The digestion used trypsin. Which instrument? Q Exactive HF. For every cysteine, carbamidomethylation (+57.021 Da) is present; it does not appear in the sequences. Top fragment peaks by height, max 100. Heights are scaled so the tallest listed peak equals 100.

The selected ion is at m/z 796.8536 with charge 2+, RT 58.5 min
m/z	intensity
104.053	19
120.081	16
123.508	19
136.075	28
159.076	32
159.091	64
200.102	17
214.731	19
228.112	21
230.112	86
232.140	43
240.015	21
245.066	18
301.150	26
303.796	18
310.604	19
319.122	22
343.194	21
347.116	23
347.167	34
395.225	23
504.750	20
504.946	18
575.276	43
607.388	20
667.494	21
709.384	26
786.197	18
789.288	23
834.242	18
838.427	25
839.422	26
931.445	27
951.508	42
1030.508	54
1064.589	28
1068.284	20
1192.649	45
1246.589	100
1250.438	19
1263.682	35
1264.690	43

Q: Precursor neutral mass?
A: 1591.693 Da, the result of (m/z minus 1.00728) times 2.

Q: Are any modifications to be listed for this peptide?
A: Nope.

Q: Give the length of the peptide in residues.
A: Length: 13 residues.

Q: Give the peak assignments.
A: 1246.59 y11, 159.09 immonium W, 1030.51 y9, 575.28 y5, 232.14 y2, 347.17 y3, 931.45 y8, 347.12 b2, 319.12 a2

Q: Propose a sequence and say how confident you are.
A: WCSEVENILDDGR
Probability: 0.99

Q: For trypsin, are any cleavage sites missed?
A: There are none.

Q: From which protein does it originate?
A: Vesicle-fusing ATPase (LOC116306047, A0A6P8IX45, Actinia tenebrosa), residues 509 to 521.

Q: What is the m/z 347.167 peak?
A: The peak at m/z 347.167 belongs to y3, i.e. the last 3 residues (DGR), charge 1+.

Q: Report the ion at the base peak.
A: The identity of the m/z 1246.589 peak is y11: the last 11 residues (SEVENILDDGR), charge 1+.